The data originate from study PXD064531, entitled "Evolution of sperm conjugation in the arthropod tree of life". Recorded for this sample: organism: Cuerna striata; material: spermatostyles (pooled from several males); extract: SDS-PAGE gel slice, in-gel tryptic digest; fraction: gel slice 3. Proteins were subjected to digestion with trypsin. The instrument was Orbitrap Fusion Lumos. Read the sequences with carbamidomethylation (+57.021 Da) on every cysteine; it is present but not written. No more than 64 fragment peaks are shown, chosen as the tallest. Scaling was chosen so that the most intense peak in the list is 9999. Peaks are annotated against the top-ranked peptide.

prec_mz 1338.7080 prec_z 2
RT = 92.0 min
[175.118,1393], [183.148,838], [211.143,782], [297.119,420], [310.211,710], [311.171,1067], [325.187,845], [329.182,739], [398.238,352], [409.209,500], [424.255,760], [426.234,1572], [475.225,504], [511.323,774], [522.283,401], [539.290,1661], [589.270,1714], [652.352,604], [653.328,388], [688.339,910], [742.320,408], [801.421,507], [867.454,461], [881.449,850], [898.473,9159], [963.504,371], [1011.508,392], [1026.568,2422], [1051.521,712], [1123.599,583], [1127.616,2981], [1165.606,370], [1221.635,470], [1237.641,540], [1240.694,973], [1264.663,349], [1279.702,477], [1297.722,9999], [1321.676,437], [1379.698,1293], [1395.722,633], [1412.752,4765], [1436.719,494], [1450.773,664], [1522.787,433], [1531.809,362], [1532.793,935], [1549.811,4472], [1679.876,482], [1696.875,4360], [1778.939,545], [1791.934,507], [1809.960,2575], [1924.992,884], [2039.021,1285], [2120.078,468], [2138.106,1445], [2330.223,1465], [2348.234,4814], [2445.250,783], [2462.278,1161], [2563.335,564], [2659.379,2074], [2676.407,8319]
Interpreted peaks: y1 (175.12), y4 (475.23), y5 (589.27), y6 (688.34), y7 (801.42), y8 (898.47), y9 (1026.57), y11 (1240.69), y12 (1297.72), y13 (1412.75), y15 (1696.88), y16 (1809.96), y17 (1924.99), y18 (2039.02), y19 (2138.11), y21 (2348.23), y22 (2462.28), y23 (2563.34), b3 (329.18), b4 (426.23), b8 (867.45), b10 (1127.62), b11 (1264.66), b12 (1379.70), b13 (1436.72), b14 (1549.81), b16 (1778.94), y8-NH3 (881.45), y12-H2O (1279.70), y13-NH3 (1395.72), y16-H2O (1791.93), y18-NH3 2+ (1011.51), y19-H2O (2120.08), y21-H2O (2330.22), y21-H2O 2+ (1165.61), y22-NH3 (2445.25), b3-H2O (311.17), b4-NH3 (409.21), b9-NH3 (963.50), b14-H2O (1531.81), b14-NH3 (1532.79), a4 (398.24), parent (2676.41), int. PI-CO (183.15), int. PI (211.14), int. PIV (310.21), int. NPI (325.19), int. NPIV (424.26)
Suggested sequence: ITNPIVNDLFHDGLTKPLVNNADR [high, 99%]
Mods: none
Precursor mass error: -0.6 ppm
Matched intensity: 88%
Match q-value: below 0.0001
Observed mass: 2675.401 Da
Stretches of unproven order: N21-D23